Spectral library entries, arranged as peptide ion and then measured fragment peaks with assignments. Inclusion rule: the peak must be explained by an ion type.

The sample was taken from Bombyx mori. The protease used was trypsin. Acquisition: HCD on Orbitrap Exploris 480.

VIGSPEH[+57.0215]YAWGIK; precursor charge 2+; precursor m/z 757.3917
185.165 / 100 "a2"
213.160 / 33 "b2"
242.186 / 8 "a3"
260.197 / 8 "y2"
270.182 / 18 "b3"
317.219 / 15 "y3"
466.244 / 11 "y7²⁺"
503.298 / 10 "y4"
574.338 / 12 "y5"
579.292 / 38 "y9²⁺"
622.807 / 10 "y10²⁺"
651.318 / 23 "y11²⁺"
707.861 / 14 "y12²⁺"
737.398 / 17 "y6"
841.367 / 8 "int(PEH[+57.0215]YAW)"
931.482 / 17 "y7"
940.453 / 7 "b8"
1060.524 / 7 "y8"
1157.579 / 42 "y9"
1254.596 / 12 "b11"
1301.630 / 48 "y11"
Probability correct: 0.90